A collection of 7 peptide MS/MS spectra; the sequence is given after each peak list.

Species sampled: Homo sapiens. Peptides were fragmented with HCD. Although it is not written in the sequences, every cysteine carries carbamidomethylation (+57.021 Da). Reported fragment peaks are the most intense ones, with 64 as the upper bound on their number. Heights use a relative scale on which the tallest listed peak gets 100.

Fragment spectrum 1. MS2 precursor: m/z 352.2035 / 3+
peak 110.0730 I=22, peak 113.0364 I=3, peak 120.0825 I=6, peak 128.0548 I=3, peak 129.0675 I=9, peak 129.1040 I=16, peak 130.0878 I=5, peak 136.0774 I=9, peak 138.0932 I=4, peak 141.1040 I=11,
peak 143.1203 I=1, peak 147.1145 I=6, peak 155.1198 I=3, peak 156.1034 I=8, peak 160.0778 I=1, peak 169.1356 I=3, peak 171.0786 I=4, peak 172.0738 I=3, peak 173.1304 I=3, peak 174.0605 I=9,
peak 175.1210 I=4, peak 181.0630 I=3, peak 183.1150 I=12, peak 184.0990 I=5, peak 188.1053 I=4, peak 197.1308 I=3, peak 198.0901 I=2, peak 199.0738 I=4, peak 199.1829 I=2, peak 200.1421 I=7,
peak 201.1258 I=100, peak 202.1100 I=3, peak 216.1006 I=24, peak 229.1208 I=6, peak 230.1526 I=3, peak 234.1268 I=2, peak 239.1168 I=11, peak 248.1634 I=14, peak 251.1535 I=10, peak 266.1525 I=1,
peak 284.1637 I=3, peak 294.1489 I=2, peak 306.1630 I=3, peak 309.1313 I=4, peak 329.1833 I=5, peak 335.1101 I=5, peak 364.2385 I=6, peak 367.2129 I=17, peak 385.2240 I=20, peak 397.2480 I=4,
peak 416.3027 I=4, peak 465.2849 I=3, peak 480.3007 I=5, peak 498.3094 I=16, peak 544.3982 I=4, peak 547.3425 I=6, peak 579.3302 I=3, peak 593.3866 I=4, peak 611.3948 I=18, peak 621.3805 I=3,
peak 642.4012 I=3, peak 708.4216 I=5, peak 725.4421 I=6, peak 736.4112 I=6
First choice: DLTNLIHTK [confident]
Molecular formula: C46H79N13O15
Precursor error: +6.4 ppm
Protein: Adenosylhomocysteinase (AHCY, P23526)
Position in protein: 134-142
Fragment annotation: {"147.11": "y1 +K", "248.16": "y2 +T", "385.22": "y3 +H", "498.31": "y4 +I", "611.39": "y5 +L", "725.44": "y6 +N", "229.12": "b2 +DL", "129.10": "y1-18", "130.09": "y1-17", "230.15": "y2-18", "367.21": "y3-18", "480.30": "y4-18", "593.39": "y5-18", "201.13": "a2", "188.11": "int. TN-28", "198.09": "int. TN-18", "216.10": "int. TN", "239.12": "int. HT", "251.15": "int. IH", "329.18": "int. LTN", "364.24": "int. LIH", "465.28": "int. LIHT", "110.07": "H immonium"}

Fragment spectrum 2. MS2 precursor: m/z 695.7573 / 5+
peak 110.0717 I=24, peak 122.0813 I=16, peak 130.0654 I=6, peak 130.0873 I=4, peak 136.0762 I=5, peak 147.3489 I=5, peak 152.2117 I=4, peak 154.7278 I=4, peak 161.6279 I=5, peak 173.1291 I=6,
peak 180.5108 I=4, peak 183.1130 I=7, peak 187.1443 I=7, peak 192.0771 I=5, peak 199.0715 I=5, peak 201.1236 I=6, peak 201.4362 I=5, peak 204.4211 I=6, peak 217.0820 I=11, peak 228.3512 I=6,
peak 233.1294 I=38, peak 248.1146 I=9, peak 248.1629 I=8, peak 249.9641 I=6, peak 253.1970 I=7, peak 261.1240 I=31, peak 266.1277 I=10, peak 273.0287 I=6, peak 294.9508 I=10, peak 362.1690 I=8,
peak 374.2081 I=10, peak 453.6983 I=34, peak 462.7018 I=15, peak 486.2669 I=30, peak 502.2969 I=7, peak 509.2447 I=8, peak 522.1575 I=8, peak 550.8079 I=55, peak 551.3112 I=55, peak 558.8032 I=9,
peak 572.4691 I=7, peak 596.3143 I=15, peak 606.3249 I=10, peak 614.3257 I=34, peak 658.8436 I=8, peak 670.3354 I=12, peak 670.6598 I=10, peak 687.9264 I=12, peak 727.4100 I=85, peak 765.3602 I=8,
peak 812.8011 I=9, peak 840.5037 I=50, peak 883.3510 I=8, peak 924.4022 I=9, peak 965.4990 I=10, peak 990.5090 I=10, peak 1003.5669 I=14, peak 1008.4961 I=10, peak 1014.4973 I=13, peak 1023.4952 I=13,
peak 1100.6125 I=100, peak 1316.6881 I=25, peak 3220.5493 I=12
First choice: (ac)-GAHWTENSLGNSLHPTVTTISEPYIIQTHTK [fairly confident]
Molecular formula: C154H236N42O50
Precursor error: +8.2 ppm
Protein: Leucine-rich repeat-containing protein 4 (LRRC4, Q9HBW1)
Position in protein: 615-645
Fragment annotation: {"248.16": "y2 +TK", "486.27": "y4 +TH", "614.33": "y5 +Q", "727.41": "y6 +I", "840.50": "y7 +I", "1003.57": "y8 +Y", "1100.61": "y9 +P", "550.81": "y9^2+", "1316.69": "y11 +SE", "658.84": "y11^2+", "1023.50": "b19^2+", "130.09": "y1-17", "596.31": "y5-18", "606.32": "y10-18^2+", "1014.50": "b19-18^2+", "173.13": "int. SL-28", "183.11": "int. SL-18", "199.07": "int. SE-18", "201.12": "int. SL", "217.08": "int. SE", "233.13": "int. PY-28", "261.12": "int. PY", "374.21": "int. PYI", "110.07": "H immonium", "136.08": "Y immonium", "551.31": "y9^2+ M+1"}

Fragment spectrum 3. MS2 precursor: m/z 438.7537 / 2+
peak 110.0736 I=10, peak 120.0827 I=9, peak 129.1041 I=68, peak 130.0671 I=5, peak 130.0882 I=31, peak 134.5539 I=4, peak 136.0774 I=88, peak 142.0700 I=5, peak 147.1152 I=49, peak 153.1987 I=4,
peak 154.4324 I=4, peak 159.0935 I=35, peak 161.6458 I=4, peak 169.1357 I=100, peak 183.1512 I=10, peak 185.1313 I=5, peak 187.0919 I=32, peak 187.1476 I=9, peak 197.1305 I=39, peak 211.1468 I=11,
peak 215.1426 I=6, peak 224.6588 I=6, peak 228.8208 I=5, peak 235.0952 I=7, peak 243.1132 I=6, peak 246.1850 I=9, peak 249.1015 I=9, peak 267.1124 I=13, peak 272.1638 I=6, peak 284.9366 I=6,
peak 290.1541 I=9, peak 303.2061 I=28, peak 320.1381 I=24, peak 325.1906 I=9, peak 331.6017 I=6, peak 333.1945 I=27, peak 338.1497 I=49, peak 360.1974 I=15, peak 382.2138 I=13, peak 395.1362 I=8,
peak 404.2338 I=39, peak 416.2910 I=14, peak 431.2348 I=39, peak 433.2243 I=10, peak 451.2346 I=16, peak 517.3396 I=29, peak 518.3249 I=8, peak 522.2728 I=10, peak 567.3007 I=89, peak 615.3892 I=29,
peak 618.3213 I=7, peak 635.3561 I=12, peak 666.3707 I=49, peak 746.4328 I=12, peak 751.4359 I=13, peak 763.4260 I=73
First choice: IPVYAWK [confident]
Molecular formula: C45H65N9O9
Precursor error: +2.6 ppm
Protein: Adenosylhomocysteinase (AHCY, P23526)
Position in protein: 97-103
Fragment annotation: {"147.12": "y1 +K", "333.19": "y2 +W", "404.23": "y3 +A", "567.30": "y4 +Y", "666.37": "y5 +V", "763.43": "y6 +P", "382.21": "y6^2+", "211.15": "b2 +IP", "129.10": "y1-18", "130.09": "y1-17", "183.15": "a2", "169.14": "int. PV-28", "197.13": "int. PV", "360.20": "int. PVY", "431.23": "int. PVYA", "136.08": "Y immonium", "159.09": "W immonium"}

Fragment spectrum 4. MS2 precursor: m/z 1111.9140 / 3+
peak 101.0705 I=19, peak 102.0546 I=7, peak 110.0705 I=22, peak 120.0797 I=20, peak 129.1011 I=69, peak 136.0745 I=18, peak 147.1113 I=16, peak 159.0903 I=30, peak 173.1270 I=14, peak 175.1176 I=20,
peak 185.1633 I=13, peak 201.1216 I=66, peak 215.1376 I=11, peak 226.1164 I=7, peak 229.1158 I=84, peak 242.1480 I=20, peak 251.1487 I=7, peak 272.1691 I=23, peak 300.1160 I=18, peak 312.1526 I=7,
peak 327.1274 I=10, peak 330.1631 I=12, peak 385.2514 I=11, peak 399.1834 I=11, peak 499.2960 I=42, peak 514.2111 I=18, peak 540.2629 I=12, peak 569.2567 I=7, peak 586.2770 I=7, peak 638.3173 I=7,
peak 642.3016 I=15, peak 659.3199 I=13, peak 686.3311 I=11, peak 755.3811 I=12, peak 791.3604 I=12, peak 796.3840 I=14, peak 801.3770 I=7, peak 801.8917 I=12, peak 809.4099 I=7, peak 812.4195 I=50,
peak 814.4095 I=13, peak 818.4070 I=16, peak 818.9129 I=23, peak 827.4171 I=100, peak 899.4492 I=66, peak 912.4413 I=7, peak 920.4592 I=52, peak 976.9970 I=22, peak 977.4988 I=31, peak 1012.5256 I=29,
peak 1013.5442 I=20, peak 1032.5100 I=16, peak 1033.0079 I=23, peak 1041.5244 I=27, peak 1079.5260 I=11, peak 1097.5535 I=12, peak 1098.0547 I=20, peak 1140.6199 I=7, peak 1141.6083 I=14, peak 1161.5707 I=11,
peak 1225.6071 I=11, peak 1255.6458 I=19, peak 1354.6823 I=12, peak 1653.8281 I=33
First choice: (ac)-GARVELSEQQLQLWPSDVDKLSPTDNLPR [fairly confident]
Molecular formula: C145H233N41O49
Precursor error: +6.0 ppm
Protein: 2',3'-cyclic-nucleotide 3'-phosphodiesterase (CNP, P09543)
Position in protein: 297-325
Fragment annotation: {"175.12": "y1 +R", "272.17": "y2 +P", "385.25": "y3 +L", "499.30": "y4 +N", "812.42": "y7 +PTD", "899.45": "y8 +S", "1012.53": "y9 +L", "1140.62": "y10 +K", "1255.65": "y11 +D", "1653.83": "y15", "827.42": "y15^2+", "920.46": "y16^2+ +W", "977.00": "y17^2+ +L", "1161.57": "b20^2+", "818.41": "y15-18^2+", "818.91": "y15-17^2+", "1032.51": "y18-17^2+", "173.13": "int. LS-28", "201.12": "int. LS", "229.12": "int. VE", "242.15": "int. QL", "300.12": "int. PSD", "312.15": "int. ELS-18", "330.16": "int. ELS", "399.18": "int. PSDV", "514.21": "int. PSDVD", "642.30": "int. PSDVDK", "101.07": "Q immonium", "102.05": "E immonium", "159.09": "W immonium", "977.50": "y17^2+ M+1", "1033.01": "y18-17^2+ M+1"}

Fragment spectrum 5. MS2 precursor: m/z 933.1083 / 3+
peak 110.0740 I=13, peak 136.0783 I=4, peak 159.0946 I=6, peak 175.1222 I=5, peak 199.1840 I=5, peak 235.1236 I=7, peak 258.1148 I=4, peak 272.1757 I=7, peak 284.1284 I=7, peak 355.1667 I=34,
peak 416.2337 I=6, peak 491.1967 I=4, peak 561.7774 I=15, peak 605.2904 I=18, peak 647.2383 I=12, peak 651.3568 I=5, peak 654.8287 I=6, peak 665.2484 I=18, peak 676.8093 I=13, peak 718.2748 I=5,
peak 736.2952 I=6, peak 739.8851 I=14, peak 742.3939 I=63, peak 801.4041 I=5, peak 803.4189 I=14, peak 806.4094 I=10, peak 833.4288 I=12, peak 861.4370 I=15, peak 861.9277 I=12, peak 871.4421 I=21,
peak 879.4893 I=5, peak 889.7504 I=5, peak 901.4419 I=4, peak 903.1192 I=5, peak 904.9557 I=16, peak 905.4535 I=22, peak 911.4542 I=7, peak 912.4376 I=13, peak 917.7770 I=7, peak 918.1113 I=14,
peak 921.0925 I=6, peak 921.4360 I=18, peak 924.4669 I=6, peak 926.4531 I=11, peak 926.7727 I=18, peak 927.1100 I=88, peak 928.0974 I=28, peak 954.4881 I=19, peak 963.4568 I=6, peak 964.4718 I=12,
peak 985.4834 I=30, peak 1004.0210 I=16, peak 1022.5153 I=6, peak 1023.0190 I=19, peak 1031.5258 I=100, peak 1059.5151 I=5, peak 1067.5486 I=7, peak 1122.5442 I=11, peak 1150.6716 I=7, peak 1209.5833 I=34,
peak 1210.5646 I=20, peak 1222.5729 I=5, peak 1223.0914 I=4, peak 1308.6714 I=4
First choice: (ac)-PHPGEACVVSGWGLVSHNEPGTAGSPR [fairly confident]
Molecular formula: C120H181N37O39S
Precursor error: -0.3 ppm
Protein: Kallikrein-15 (KLK15, Q9H2R5)
Position in protein: 132-158
Fragment annotation: {"175.12": "y1 +R", "272.18": "y2 +P", "416.23": "y4 +GS", "742.39": "y8", "871.44": "y9 +E", "985.48": "y10 +N", "1122.54": "y11 +H", "561.78": "y11^2+", "1209.58": "y12 +S", "605.29": "y12^2+", "654.83": "y13^2+ +V", "739.89": "y15^2+ +GL", "861.44": "y17^2+ +GW", "904.96": "y18^2+ +S", "954.49": "y19^2+ +V", "1004.02": "y20^2+ +V", "927.11": "precursor-18^3+", "235.12": "int. HP", "258.11": "int. GEA", "284.13": "int. PGE", "355.17": "int. PGEA", "110.07": "H immonium", "159.09": "W immonium", "905.45": "y18^2+ M+1"}

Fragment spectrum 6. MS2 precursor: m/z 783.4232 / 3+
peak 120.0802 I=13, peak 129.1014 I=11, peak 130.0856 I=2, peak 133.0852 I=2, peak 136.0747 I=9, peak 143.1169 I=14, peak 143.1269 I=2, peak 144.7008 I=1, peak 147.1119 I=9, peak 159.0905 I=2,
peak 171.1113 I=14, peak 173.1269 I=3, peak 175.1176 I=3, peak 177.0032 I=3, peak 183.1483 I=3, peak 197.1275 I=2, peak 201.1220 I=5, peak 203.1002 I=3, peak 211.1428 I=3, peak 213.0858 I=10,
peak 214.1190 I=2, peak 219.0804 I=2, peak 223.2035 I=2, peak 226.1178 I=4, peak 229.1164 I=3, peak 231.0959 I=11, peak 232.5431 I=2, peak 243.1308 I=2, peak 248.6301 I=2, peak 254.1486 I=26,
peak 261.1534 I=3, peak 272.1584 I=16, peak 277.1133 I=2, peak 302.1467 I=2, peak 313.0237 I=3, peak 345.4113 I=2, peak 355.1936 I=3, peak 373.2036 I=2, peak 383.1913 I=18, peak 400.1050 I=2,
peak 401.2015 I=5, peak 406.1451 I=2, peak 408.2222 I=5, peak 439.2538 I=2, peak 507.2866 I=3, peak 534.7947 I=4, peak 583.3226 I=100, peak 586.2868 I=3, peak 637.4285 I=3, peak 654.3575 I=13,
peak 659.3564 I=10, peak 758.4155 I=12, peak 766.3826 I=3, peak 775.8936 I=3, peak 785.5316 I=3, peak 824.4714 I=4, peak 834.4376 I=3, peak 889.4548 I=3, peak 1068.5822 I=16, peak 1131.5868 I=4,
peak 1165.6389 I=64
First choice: (ac)-YKYTGKGITEPPFGIFVFNK [fairly confident]
Molecular formula: C115H166N24O29
Precursor error: +9.6 ppm
Protein: Desmoglein-2 (DSG2, Q14126)
Position in protein: 87-106
Fragment annotation: {"147.11": "y1 +K", "261.15": "y2 +N", "408.22": "y3 +F", "507.29": "y4 +V", "254.15": "y4^2+", "654.36": "y5 +F", "1068.58": "y9", "534.79": "y9^2+", "1165.64": "y10 +P", "583.32": "y10^2+", "129.10": "y1-18", "130.09": "y1-17", "143.12": "int. GI-28", "171.11": "int. GI", "203.10": "int. TE-28", "213.09": "int. TE-18", "231.10": "int. TE", "272.16": "int. GIT", "302.15": "int. PFG", "401.20": "int. GITE", "659.36": "int. PPFGIF", "120.08": "F immonium", "136.07": "Y immonium"}

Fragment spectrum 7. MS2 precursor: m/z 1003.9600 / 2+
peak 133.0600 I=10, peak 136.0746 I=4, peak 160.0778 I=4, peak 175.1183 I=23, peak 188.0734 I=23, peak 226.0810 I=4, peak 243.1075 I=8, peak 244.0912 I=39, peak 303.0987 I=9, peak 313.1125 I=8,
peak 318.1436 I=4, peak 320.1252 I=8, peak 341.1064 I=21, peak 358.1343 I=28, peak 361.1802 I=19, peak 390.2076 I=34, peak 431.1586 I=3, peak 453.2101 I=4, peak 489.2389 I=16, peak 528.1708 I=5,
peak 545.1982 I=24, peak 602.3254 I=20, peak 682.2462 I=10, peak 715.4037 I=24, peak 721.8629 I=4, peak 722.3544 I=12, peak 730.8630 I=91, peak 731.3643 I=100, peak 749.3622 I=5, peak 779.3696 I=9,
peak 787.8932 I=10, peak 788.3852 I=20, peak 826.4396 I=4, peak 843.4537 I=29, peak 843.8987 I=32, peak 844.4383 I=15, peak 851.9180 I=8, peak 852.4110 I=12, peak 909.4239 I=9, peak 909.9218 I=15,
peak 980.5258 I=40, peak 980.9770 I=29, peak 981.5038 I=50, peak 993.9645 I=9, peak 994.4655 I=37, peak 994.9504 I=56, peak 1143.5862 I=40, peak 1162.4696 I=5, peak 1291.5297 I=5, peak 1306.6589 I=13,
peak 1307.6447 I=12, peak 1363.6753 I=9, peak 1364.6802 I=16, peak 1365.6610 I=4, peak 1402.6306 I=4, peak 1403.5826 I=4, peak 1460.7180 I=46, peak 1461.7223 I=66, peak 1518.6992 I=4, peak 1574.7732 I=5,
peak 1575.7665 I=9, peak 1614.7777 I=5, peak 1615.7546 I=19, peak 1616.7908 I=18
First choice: (ac)-M(ox)DQNPGYYHQLLQGER [fairly confident]
Molecular formula: C86H127N25O29S
Precursor error: +5.1 ppm
Protein: Growth hormone-regulated TBC protein 1 (GRTP1, Q5TC63)
Position in protein: 88-103
Fragment annotation: {"175.12": "y1 +R", "361.18": "y3 +GE", "489.24": "y4 +Q", "602.33": "y5 +L", "715.40": "y6 +L", "843.45": "y7 +Q", "980.53": "y8 +H", "1143.59": "y9 +Y", "1306.66": "y10 +Y", "1363.68": "y11 +G", "1460.72": "y12 +P", "730.86": "y12^2+", "1574.77": "y13 +N", "787.89": "y13^2+", "851.92": "y14^2+ +Q", "909.42": "y15^2+ +D", "826.44": "y7-17", "721.86": "y12-18^2+", "722.35": "y12-17^2+", "779.37": "y13-17^2+", "994.95": "precursor-18^2+", "318.14": "int. PGY", "358.13": "int. DQN", "136.07": "Y immonium", "731.36": "y12^2+ M+1", "909.92": "y15^2+ M+1", "1461.72": "y12 M+1"}